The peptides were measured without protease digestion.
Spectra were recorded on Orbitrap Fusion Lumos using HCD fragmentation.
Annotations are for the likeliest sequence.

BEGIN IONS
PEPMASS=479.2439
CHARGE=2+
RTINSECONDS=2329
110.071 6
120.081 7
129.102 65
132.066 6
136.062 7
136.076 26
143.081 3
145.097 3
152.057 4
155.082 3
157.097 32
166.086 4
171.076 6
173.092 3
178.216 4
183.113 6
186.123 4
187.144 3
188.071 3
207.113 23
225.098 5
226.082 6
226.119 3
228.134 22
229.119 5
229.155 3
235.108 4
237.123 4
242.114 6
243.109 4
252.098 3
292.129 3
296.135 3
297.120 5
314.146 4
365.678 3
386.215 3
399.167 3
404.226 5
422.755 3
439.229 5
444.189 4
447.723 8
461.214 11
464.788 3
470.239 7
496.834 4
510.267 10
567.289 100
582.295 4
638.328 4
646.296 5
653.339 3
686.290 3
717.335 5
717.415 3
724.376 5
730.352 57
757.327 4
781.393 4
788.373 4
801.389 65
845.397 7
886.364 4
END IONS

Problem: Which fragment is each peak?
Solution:
439.229,y3 +TRY
510.267,y4 +A
567.289,y5 +G
730.352,y6 +Y
365.678,y6++
801.389,y7 +A
157.097,b2 +GV
228.134,b3 +A
129.102,a2
470.239,parent-H2O++
145.097,internal AT-CO
155.082,internal AT-H2O
173.092,internal AT
207.113,internal AY-CO
235.108,internal AY
292.129,internal AYG
386.215,internal GATR
136.076,Imm-Y

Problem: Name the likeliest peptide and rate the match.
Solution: GVAYGATRY (0.99)

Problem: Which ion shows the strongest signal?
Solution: Peak at m/z 567.289, assigned y5: the last 5 residues (GATRY), charge 1+.